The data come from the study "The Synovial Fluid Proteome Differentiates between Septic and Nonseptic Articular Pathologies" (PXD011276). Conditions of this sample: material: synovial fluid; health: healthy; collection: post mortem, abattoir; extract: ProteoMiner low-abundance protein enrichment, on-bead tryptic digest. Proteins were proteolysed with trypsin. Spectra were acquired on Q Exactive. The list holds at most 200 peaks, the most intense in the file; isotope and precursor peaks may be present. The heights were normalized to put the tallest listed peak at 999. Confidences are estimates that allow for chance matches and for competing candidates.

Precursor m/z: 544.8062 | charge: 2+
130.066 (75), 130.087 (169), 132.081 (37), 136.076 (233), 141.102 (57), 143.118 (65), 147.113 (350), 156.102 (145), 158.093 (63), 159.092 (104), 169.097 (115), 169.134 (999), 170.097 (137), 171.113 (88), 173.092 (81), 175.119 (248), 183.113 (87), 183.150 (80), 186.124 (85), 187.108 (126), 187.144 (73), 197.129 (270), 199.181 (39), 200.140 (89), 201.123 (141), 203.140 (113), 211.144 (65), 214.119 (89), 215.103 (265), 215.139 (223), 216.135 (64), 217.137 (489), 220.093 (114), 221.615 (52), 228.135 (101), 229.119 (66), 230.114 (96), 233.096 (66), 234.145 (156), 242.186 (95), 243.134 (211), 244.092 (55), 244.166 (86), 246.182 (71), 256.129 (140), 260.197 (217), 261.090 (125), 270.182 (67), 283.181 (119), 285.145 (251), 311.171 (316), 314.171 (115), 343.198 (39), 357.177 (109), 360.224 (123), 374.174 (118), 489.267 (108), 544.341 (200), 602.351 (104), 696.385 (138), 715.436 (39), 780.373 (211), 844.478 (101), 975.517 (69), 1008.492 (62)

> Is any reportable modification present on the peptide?
No, none.

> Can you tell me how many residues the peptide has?
Residue count: 9.

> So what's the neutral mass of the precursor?
1087.598 Da, from (m/z − 1.00728) × 2.

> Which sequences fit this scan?
1) IMEIIENVK (high, 99%)

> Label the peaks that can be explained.
y1-NH3 = 130.087 | y1 = 147.113 | a2 = 217.137 | y2 = 246.182 | y3-NH3 = 343.198 | y3 = 360.224 | b3 = 374.174 | y4 = 489.267 | y5 = 602.351 | y6 = 715.436 | y7 = 844.478 | y8 = 975.517

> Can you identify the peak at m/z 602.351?
That's y5 at m/z 602.351, in other words the last 5 residues (IENVK), charge 1+.

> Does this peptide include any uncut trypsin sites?
None were missed.